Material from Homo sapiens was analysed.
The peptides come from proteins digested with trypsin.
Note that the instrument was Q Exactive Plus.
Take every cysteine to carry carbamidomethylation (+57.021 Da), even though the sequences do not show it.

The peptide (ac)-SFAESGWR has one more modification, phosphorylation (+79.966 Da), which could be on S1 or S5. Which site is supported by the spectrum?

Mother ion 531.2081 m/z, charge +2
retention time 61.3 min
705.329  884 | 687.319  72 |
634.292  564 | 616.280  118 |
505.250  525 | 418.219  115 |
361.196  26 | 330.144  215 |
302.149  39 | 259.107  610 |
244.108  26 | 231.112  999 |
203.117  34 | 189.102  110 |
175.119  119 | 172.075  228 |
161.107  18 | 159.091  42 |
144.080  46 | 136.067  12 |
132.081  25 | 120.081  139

The assignment to S1 agrees with y4 at 505.250, y5 at 634.292 and y6 at 705.329, while the assignment to S5 does not. S1 bears the modification, and the peptide is (ac)-S(ph)FAESGWR.

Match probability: 0.99
Fragment matches:
m/z 120.081: immonium F
m/z 159.091: immonium W
m/z 175.119: y1
m/z 244.108: int GW
m/z 259.107: b2-H3PO4
m/z 330.144: b3-H3PO4
m/z 361.196: y2
m/z 418.219: y3
m/z 505.250: y4
m/z 616.280: y5-H2O
m/z 634.292: y5
m/z 687.319: y6-H2O
m/z 705.329: y6